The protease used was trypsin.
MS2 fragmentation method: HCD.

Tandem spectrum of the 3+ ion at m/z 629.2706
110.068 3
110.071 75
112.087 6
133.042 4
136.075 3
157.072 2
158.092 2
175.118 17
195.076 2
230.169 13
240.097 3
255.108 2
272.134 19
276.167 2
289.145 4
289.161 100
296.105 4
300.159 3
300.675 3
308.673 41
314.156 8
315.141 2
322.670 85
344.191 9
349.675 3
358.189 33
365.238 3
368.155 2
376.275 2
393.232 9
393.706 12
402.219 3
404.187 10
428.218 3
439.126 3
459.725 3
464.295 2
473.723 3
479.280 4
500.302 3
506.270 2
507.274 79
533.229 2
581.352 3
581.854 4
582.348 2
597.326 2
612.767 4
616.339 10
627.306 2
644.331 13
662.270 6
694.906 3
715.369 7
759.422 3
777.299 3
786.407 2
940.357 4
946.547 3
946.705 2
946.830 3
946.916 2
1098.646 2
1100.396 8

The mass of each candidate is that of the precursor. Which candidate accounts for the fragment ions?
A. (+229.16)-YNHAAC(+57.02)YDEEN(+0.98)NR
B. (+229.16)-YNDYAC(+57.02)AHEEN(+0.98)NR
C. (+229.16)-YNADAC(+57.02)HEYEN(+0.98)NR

A, sequence (+229.16)-YNHAAC(+57.02)YDEEN(+0.98)NR. Matched b and y ions: 18 for A, 8 for B and 6 for C.

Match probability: 99%
Identified fragments: y2 at 289.161; b3 2+ at 322.670; b2 at 507.274; imm. H at 110.071; b4 2+ at 358.189; y2-NH3 at 272.134; y1 at 175.118; b3 at 644.331; tag ion at 230.169; b5 2+ at 393.706; y3 at 404.187; a3 at 616.339; b1 at 393.232; b3-NH3 2+ at 314.156; y8 at 1100.396; b4 at 715.369; imm. R-NH3 at 112.087; y5 at 662.270; imm. C(cam) at 133.042; b8 2+ at 612.767; y7 at 940.357; a2 at 479.280; b6 2+ at 473.723; int(C(+57.02)YD) at 439.126; y6 at 777.299; imm. Y at 136.075; b4-NH3 2+ at 349.675; a1 at 365.238; b5 at 786.407; y4 at 533.229; y1-NH3 at 158.092; b3-NH3 at 627.306